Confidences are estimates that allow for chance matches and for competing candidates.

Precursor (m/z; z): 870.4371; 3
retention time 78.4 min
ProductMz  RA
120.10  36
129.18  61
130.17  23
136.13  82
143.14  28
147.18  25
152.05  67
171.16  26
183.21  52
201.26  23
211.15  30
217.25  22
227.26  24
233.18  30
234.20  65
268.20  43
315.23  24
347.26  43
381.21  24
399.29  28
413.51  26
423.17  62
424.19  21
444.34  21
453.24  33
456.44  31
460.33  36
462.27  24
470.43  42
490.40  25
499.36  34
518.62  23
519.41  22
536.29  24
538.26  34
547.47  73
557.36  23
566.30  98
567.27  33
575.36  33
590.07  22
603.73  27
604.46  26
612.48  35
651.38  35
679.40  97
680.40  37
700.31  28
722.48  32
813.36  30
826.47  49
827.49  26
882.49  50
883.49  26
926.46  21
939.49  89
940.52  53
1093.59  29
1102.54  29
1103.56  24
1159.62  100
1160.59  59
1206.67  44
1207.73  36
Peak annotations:
* 147.18 = y1 +K
* 234.20 = y2 +S
* 347.26 = y3 +L
* 460.33 = y4 +I
* 575.36 = y5 +D
* 722.48 = y6 +F
* 882.49 = y7 +C(cam)
* 1102.54 = y9 +GY
* 1159.62 = y10 +G
* 211.15 = b2 +IP
* 566.30 = b5 +SMH
* 679.40 = b6 +L
* 939.49 = b8 +PY
* 470.43 = b8^2+
* 1206.67 = b11 +PLG
* 603.73 = b11^2+
* 129.18 = y1-H2O
* 217.25 = y2-NH3
* 557.36 = y5-H2O
* 183.21 = a2
* 120.10 = immonium F
* 136.13 = immonium Y
* 567.27 = b5 isotope
* 680.40 = b6 isotope
* 883.49 = y7 isotope
* 940.52 = b8 isotope
* 1103.56 = y9 isotope
* 1160.59 = y10 isotope
* 1207.73 = b11 isotope
Ranking: {"IPSMHLPYPLGMLGGYC(cam)FDILSK": "very strong"}
Mods: carbamidomethylation on C17
Elemental formula: C121H185N27O31S3
Calculated mass: 2608.2892 Da
Mass error: +0.1 ppm
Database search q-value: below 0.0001
Taxon: Escherichia coli
Stretches of unproven order: I1-P2, S3-H5, P7-Y8, P9-G11, M12-L13, G15-Y16

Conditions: Sampled organism(s): Escherichia coli. Conditions of this sample: material: cell pellet; medium: Mueller-Hinton II broth; time: overnight culture. Enzyme: trypsin. Run on Orbitrap Fusion Lumos, fragmented with HCD. MS2 resolution: low (0.5 m/z tolerance).